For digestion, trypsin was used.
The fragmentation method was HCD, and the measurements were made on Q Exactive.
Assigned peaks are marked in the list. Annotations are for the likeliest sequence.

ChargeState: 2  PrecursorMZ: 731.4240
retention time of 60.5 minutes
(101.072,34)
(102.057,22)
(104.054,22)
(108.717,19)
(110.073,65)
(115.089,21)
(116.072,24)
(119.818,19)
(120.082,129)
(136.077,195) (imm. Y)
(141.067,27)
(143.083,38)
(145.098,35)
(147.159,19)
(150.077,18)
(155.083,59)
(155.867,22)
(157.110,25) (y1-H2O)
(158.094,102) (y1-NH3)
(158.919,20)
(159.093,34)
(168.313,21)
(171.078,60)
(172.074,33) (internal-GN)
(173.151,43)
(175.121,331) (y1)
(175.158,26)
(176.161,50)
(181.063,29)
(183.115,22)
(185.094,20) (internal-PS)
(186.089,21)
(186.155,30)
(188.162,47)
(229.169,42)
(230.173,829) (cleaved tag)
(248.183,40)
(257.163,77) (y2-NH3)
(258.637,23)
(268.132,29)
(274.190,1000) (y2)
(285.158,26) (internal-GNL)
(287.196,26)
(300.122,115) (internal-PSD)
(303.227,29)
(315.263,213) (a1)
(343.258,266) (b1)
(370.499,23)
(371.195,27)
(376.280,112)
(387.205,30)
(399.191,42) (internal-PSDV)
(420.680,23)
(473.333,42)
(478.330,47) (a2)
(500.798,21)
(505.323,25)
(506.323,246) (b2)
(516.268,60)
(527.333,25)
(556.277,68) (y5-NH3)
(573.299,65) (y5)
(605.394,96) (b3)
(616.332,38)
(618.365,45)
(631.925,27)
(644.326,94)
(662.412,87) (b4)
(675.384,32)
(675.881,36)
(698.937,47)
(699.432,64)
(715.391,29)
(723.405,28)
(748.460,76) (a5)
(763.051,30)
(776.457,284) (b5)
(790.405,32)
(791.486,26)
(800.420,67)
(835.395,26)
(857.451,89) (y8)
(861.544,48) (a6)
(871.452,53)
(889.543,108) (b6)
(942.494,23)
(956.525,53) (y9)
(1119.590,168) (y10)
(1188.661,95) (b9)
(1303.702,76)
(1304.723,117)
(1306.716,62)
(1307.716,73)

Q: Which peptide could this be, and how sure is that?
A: [+229.1629]-IYVGNLPSDVR 99%

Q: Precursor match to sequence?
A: We calculate m/z 731.4168, so the error is +9.9 ppm.